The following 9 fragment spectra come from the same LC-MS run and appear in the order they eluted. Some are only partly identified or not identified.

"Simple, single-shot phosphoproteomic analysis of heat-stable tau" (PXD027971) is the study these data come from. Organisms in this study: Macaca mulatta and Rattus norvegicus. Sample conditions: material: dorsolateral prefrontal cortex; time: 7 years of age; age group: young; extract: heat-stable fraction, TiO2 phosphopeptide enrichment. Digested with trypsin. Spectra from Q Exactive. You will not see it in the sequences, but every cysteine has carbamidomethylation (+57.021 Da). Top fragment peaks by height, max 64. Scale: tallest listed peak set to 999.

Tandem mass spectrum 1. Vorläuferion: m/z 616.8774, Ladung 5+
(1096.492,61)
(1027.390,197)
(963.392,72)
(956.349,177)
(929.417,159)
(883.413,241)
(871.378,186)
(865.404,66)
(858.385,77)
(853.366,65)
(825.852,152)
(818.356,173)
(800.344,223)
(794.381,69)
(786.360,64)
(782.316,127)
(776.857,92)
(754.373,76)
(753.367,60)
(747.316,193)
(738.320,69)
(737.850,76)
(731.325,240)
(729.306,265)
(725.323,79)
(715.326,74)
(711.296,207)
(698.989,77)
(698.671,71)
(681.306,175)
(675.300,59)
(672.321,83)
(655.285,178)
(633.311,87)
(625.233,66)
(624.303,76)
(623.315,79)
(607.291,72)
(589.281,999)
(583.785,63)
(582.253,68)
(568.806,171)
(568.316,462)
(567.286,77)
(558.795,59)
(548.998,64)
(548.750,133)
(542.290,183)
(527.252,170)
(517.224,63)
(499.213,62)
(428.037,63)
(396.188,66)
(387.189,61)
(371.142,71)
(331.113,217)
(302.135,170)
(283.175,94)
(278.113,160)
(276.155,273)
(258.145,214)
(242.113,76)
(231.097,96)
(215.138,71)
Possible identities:
1. GEGTTATEAAPATGSKPDEPGKAGET[Phospho]PSEEK	probable
Precursor error: -0.0 ppm; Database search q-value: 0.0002; Neutral mass: 3079.351 Da
Fragment matches: 589.281: y5 | 276.155: y2 | 729.306: b8-H2O | 731.325: y21 3+ | 800.344: b9-H2O | 258.145: y2-H2O | 711.296: y13-NH3 2+ | 1027.390: y9 | 747.316: b8 | 871.378: b10-H2O | 542.290: int(PATGSK) | 655.285: y12 2+ | 956.349: y8 | 818.356: b9 | 302.135: int(ATE) | 929.417: y9-H3PO4 | 825.852: y15 2+ | 231.097: int(TE) | 283.175: int(PGK) | 776.857: y15-H3PO4 2+ | 672.321: y6-H3PO4 | 858.385: y8-H3PO4 | 698.989: y20 3+ | 624.303: int(PDEPGK) | 517.224: b6 | 499.213: b6-H2O | 387.189: y3-H2O | 1096.492: y21 2+ | 675.300: y19 3+

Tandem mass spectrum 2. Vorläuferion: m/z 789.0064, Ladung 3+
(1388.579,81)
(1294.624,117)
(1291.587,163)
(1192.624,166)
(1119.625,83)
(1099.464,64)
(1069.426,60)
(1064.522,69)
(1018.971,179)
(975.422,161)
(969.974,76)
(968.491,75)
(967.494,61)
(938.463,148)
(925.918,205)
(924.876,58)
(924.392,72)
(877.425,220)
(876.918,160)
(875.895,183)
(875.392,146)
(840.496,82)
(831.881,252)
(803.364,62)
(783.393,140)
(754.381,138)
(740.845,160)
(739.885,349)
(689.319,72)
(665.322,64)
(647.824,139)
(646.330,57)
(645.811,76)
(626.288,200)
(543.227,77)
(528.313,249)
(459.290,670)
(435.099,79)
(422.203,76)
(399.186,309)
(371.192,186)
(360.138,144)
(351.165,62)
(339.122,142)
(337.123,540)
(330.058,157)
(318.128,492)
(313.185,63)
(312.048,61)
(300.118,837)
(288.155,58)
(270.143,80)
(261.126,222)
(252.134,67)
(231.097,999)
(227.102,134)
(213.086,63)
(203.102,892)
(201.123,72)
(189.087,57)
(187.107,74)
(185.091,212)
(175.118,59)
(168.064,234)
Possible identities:
1. TESVTSGPMSPEGS[Phospho]PSKS[Phospho]PSKK	probable
Precursor error: +0.7 ppm; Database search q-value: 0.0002; Neutral mass: 2363.997 Da
Fragment matches: 231.097: b2 | 203.102: a2 | 300.118: b3-H2O | 459.290: y4 | 318.128: b3 | 399.186: b4-H2O | 831.881: y16-H3PO4 2+ | 528.313: y5-H3PO4 | 185.091: int(SP) | 925.918: y18-H3PO4 2+ | 626.288: y5 | 875.895: y17-H3PO4 2+ M+1 | 1018.971: y20-H3PO4 2+ | 938.463: y8 | 875.392: y17-H3PO4 2+ | 754.381: y6 | 227.102: int(PE) | 840.496: y8-H3PO4 | 1388.579: y12 | 270.143: int(SVT-H2O) | 645.811: y12-H3PO4 2+ | 187.107: int(SV) | 201.123: int(VT) | 689.319: y13-H3PO4 2+ | 213.086: b2-H2O | 313.185: int(PSK) | 803.364: y15-H3PO4 2+ | 288.155: int(SVT) | 189.087: int(TS)

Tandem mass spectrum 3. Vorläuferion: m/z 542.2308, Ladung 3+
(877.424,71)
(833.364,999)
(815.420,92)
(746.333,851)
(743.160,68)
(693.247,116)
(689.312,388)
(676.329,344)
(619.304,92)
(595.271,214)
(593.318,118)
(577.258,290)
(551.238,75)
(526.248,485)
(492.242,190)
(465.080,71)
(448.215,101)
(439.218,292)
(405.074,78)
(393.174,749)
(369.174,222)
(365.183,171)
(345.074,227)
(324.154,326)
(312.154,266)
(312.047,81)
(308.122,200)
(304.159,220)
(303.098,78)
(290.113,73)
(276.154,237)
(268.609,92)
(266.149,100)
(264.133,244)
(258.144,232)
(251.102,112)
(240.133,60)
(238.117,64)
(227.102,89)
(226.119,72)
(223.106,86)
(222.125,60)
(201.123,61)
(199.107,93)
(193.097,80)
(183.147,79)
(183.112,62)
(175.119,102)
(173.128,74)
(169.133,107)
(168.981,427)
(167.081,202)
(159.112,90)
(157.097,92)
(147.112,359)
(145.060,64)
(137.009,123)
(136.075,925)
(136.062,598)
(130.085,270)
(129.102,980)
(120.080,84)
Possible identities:
1. TTS[Phospho]PPEVSGYSYEK	likely
2. T[Phospho]TSPPEVSGYSYEK	unlikely
3. TT[Phospho]SPPEVSGYSYEK	unlikely
Neutral mass: 1623.671 Da
Fragment matches (first sequence): 833.364: y7 | 129.102: y1-H2O | 136.075: imm(Y) | 746.333: y6 | 526.248: y4 | 689.312: y5 | 147.112: y1 | 324.154: int(PPE) | 439.218: y3 | 130.085: y1-NH3 | 276.154: y2 | 258.144: y2-H2O | 369.174: b4-H3PO4 | 595.271: b6-H3PO4 | 308.122: int(SGY) | 693.247: b6 | 251.102: int(YS) | 199.107: int(PE-CO) | 227.102: int(PE) | 223.106: int(YS-CO) | 290.113: int(SGY-H2O) | 145.060: int(SG)

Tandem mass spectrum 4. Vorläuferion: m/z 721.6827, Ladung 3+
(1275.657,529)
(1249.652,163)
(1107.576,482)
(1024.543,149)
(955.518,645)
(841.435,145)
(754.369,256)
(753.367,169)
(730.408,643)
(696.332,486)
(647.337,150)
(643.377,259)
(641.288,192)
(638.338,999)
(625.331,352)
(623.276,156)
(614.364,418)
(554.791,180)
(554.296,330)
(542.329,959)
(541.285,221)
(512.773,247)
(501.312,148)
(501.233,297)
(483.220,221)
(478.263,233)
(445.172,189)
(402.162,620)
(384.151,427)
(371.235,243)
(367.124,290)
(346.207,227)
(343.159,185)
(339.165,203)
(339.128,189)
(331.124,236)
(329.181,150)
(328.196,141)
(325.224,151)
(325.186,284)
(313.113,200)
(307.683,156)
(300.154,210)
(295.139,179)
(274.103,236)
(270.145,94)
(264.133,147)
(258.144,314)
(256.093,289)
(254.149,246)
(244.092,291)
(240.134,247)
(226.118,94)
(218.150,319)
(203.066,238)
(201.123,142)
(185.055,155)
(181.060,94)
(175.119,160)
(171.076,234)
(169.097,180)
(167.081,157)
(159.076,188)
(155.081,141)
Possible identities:
1. GADSAVGTLPATS[Phospho]PQSTPVQAK	confident
Precursor error: +0.3 ppm; Neutral mass: 2162.026 Da
Fragment matches: 542.329: y5 | 955.518: y9 | 730.408: y7 | 402.162: b5 | 696.332: y13 2+ | 384.151: b5-H2O | 218.150: y2 | 258.144: int(SAV) | 501.233: b6 | 244.092: b3 | 256.093: int(ADS-H2O) | 325.186: int(PVQ) | 643.377: y6 | 754.369: b9-H2O | 240.134: int(SAV-H2O) | 512.773: y10-H3PO4 2+ | 203.066: int(DS) | 331.124: b4 | 274.103: int(ADS) | 478.263: y9 2+ | 346.207: y3 | 483.220: b6-H2O | 313.113: b4-H2O | 641.288: b8-H2O | 159.076: int(SA) | 169.097: int(PA) | 185.055: int(DS-H2O) | 647.337: y13-H3PO4 2+ | 329.181: y3-NH3 | 1024.543: y10-H3PO4 | 841.435: y8-NH3 | 201.123: y2-NH3 | 328.196: y3-H2O | 226.118: int(PQ) | 270.145: int(PAT)

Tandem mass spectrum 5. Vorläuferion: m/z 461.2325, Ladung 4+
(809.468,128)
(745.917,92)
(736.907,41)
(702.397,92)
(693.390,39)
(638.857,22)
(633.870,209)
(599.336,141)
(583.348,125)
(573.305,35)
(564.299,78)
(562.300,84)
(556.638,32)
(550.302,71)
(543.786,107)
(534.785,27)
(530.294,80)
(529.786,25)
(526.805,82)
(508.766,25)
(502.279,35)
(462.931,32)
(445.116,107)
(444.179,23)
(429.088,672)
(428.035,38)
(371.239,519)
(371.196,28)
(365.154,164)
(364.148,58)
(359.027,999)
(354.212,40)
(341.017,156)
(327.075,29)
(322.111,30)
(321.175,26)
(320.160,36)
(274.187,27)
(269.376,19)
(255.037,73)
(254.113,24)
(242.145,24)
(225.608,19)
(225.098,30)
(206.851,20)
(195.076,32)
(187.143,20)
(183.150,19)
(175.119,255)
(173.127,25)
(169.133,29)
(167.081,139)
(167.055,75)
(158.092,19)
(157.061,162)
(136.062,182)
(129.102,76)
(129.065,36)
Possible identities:
1. SS[Phospho]PSHTISRPIPMPVR	likely
2. S[Phospho]SPSHTISRPIPMPVR	unlikely
Neutral mass: 1840.901 Da
Fragment matches (first sequence): 371.239: y3 | 175.119: y1 | 633.870: y11 2+ | 157.061: b2-H3PO4 | 599.336: y5 | 809.468: y7 | 583.348: y10 2+ | 745.917: y13 2+ | 702.397: y12 2+ | 526.805: y9 2+ | 255.037: b2 | 736.907: y13-H2O 2+ | 354.212: y3-NH3 | 693.390: y12-H2O 2+ | 573.305: b11-H3PO4 2+ | 502.279: y4 | 274.187: y2 | 254.113: b3-H3PO4 | 158.092: y1-NH3

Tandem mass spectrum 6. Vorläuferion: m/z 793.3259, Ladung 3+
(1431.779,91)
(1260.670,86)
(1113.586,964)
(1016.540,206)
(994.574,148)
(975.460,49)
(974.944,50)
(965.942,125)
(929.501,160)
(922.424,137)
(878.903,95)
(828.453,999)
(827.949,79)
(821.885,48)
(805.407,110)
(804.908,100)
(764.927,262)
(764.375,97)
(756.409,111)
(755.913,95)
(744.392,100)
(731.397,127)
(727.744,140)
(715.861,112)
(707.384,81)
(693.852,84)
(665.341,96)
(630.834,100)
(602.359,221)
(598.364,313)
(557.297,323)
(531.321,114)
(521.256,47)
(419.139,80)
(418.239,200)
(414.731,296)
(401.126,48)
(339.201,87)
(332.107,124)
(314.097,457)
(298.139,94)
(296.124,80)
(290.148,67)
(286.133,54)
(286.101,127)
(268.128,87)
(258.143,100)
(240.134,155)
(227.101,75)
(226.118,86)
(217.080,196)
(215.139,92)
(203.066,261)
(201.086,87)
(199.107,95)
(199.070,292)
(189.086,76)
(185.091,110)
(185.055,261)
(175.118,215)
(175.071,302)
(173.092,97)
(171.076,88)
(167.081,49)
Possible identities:
1. DSESSNDDTS[Phospho]FPSTPEAIKDR	probable
2. DSESSNDDT[Phospho]SFPSTPEAIKDR	unlikely
Precursor error: -1.5 ppm; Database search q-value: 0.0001; Neutral mass: 2376.956 Da
Fragment matches (first sequence): 828.453: y7 | 1113.586: y10 | 314.097: b3-H2O | 557.297: y10 2+ | 175.071: a2 | 414.731: y7 2+ | 199.070: int(SE-H2O) | 203.066: b2 | 185.055: b2-H2O | 602.359: y5 | 175.118: y1 | 1016.540: y9 | 418.239: y3 | 217.080: int(SE) | 929.501: y8 | 731.397: y6 | 332.107: b3 | 531.321: y4 | 715.861: y13-H3PO4 2+ | 185.091: int(PS) | 630.834: y11 2+ | 173.092: int(EA-CO) | 665.341: y12-H3PO4 2+ | 199.107: int(TP) | 298.139: int(PEA) | 171.076: int(ST-H2O) | 201.086: int(EA) | 419.139: b4 | 189.086: int(ST) | 227.101: int(PE) | 290.148: y2 | 974.944: y18-H3PO4 2+ | 167.081: int(PS-H2O) | 401.126: b4-H2O

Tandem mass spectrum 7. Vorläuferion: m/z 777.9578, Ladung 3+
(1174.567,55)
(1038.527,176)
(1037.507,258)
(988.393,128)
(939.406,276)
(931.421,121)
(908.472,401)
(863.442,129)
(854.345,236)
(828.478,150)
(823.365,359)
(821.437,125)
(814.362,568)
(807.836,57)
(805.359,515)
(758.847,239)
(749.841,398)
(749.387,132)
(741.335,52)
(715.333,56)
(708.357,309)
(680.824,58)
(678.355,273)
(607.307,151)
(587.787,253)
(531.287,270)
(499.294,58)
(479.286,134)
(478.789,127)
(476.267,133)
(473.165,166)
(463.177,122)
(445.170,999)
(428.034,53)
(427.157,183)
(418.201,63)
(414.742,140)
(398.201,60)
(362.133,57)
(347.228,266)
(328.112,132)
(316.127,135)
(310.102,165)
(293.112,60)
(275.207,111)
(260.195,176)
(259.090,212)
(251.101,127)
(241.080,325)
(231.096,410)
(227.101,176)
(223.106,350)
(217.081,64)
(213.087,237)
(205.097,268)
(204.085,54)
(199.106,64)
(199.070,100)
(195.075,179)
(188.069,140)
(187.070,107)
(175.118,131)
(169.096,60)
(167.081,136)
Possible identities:
1. EES[Phospho]YESS[Phospho]GEHESLTMESLK	likely
2. EESY[Phospho]ESS[Phospho]GEHESLTMESLK	unlikely
3. EES[Phospho]YES[Phospho]SGEHESLTMESLK	unlikely
Neutral mass: 2330.852 Da
Fragment matches (first sequence): 231.096: a2 | 908.472: y8 | 823.365: y15-H3PO4 2+ | 241.080: b2-H2O | 708.357: y6 | 347.228: y3 | 1037.507: y9 | 587.787: y10 2+ | 758.847: y14-H3PO4 2+ | 259.090: b2 | 260.195: y2 | 607.307: y5 | 476.267: y4 | 328.112: b3-H3PO4 | 988.393: y17-H3PO4 2+ | 821.437: y7 | 680.824: y12 2+ | 807.836: y14 2+ | 362.133: int(TME) | 715.333: y13-H3PO4 2+ | 1174.567: y10

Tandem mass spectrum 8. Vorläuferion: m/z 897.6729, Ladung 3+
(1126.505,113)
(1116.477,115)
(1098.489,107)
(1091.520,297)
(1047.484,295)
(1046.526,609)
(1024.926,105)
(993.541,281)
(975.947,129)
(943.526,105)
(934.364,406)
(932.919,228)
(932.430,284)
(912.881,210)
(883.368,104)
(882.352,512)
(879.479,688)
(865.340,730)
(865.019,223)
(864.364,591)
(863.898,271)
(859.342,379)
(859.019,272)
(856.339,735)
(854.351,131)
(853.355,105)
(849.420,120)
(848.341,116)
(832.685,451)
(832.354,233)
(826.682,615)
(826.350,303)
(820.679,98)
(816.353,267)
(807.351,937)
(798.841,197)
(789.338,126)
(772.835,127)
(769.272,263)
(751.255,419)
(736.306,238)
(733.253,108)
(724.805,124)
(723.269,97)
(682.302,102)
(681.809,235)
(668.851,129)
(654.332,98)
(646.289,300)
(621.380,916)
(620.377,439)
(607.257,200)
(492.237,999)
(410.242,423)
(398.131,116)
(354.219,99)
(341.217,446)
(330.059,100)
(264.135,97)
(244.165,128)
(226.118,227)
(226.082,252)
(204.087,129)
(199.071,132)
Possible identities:
1. ENGDESHLPERDS[Phospho]LS[Phospho]EEDWMR	probable
Precursor error: -0.9 ppm; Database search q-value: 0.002; Neutral mass: 2689.997 Da
Fragment matches: 492.237: y3 | 856.339: y13-H3PO4 2+ | 865.340: y6 | 882.352: b8 | 751.255: b7-H2O | 934.364: y7-H3PO4 | 769.272: b7 | 226.082: b2-H2O | 736.306: y5 | 865.019: precursor-H3PO4 3+ | 912.881: y14-H3PO4 2+ | 607.257: y4 | 724.805: b13-H3PO4 2+ | 398.131: b4-H2O | 1024.926: y16-H3PO4 2+

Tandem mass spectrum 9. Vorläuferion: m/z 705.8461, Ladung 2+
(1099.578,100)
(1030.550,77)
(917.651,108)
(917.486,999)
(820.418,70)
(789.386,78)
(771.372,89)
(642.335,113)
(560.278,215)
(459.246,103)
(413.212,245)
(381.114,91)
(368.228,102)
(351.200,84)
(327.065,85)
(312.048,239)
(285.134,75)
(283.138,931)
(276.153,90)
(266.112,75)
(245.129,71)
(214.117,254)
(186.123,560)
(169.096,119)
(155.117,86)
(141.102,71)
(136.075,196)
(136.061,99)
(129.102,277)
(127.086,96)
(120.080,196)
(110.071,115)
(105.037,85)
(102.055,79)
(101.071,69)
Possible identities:
1. NVS[Phospho]LPFIFHEK	confident
Precursor error: +2.3 ppm; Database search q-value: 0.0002; Neutral mass: 1409.678 Da
Fragment matches: 917.486: y7 | 283.138: b3-H3PO4 | 186.123: a2 | 129.102: y1-H2O | 214.117: b2 | 413.212: y3 | 560.278: y4 | 120.080: imm(F) | 110.071: imm(H) | 642.335: int(PFIFH) | 459.246: y7 2+ | 1099.578: y9-H3PO4 | 381.114: b3 | 276.153: y2 | 771.372: int(PFIFHE) | 102.055: imm(E) | 285.134: int(FH)